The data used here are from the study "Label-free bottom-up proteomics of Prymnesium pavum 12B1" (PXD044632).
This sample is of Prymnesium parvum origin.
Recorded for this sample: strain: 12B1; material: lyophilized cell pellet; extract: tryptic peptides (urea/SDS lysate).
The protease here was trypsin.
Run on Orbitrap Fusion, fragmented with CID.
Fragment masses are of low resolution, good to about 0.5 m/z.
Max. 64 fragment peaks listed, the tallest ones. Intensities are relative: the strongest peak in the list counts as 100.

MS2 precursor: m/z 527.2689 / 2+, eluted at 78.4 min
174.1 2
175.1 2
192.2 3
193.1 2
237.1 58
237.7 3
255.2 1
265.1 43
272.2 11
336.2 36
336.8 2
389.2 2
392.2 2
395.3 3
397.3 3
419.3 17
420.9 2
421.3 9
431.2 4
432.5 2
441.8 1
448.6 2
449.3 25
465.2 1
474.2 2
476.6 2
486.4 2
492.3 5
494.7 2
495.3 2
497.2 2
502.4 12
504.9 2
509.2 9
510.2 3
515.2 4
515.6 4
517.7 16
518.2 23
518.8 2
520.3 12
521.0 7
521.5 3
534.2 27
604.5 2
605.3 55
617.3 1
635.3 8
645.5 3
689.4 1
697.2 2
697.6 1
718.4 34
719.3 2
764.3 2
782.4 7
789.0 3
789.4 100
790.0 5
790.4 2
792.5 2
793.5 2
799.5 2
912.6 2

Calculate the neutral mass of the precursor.
Neutral mass: 1052.523 Da; formula: (m/z − 1.00728) × 2.

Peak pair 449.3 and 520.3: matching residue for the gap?
Taking the difference yields 71.0, in agreement with alanine (A), residue mass 71.0.

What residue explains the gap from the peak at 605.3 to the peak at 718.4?
The step is 113.1; leucine or isoleucine (L/I) has residue mass 113.1 and matches it.

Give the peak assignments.
m/z 237.1: a2
m/z 265.1: b2
m/z 272.2: y2
m/z 336.2: b3
m/z 395.3: y7++
m/z 419.3: y3
m/z 421.3: a4
m/z 431.2: b4-H2O
m/z 449.3: b4
m/z 492.3: a5
m/z 502.4: b5-H2O
m/z 518.2: p-H2O++
m/z 520.3: b5
m/z 534.2: y4
m/z 605.3: y5
m/z 635.3: b6
m/z 718.4: y6
m/z 719.3: y6 M+1
m/z 764.3: b7-H2O
m/z 782.4: b7
m/z 789.4: y7

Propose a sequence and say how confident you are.
TYALADFPR
Assignment confidence: firm, 99%
Also possible: none in contention